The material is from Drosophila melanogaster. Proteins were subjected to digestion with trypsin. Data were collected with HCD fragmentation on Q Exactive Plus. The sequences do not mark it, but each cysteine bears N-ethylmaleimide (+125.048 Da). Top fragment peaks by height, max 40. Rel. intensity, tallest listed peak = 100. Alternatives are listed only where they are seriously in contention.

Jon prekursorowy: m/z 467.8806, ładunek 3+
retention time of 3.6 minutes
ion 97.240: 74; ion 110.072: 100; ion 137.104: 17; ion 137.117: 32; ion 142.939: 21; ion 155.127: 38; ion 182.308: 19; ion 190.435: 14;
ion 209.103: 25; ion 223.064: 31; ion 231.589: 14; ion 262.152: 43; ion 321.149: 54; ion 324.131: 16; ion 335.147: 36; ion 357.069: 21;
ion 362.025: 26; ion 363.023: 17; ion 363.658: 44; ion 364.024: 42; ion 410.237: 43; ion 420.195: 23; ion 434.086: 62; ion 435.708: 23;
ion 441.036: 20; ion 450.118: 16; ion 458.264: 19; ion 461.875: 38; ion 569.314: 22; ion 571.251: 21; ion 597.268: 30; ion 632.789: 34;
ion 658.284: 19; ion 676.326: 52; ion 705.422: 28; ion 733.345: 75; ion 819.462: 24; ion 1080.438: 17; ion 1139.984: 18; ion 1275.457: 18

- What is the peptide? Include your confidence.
  1. HAGHEHGPTSESR - high, 99%

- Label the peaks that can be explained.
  [(110.072, "H immonium"), (733.345, "y7"), (676.326, "y6"), (363.658, "b7++"), (262.152, "y2"), (461.875, "precursor-H2O+++"), (335.147, "b6++"), (632.789, "y12++"), (597.268, "y11++"), (209.103, "b2"), (435.708, "y8++"), (324.131, "internal GHE")]

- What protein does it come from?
  Zinc transporter foi (foi, Q9VSL7), residues 87 to 99 (other genes whose proteins hold it: 1).

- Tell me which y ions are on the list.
  y2, y6, y7, y8, y11 and y12.

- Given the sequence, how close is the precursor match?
  Since the calculated m/z is 467.8800, the error works out to +1.3 ppm.